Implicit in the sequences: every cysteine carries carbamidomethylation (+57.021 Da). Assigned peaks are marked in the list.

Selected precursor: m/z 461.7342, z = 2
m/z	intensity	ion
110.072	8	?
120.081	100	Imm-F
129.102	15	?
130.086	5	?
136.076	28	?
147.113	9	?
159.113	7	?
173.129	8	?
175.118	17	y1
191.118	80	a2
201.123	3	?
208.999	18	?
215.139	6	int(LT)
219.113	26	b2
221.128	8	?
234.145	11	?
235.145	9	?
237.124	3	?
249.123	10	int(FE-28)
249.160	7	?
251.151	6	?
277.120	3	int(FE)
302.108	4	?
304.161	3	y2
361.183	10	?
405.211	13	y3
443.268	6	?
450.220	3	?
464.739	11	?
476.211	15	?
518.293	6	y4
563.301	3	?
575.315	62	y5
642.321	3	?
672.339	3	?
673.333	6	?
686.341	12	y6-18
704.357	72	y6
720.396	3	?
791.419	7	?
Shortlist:
  AFEGLTER [near certain, 99%]
Mods: none | Formula: C40H63N11O14 | Monoisotopic mass: 921.4556 Da | Mass error: -1.9 ppm | Share of listed intensity explained: 65% | Cleavages seen: 6 of 7 | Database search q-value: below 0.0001 | Order not fixed by the main ion series: A1-F2

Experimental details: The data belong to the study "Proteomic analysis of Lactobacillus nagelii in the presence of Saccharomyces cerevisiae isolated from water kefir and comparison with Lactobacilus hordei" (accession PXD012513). Experimental condition: organism: Liquorilactobacillus hordei; strain: TMW 1.1822; material: whole culture cells; treatment: none (single culture); time: 10 hour; medium: water kefir medium. The enzyme used for digestion was trypsin. Data were collected with HCD fragmentation on Q Exactive HF.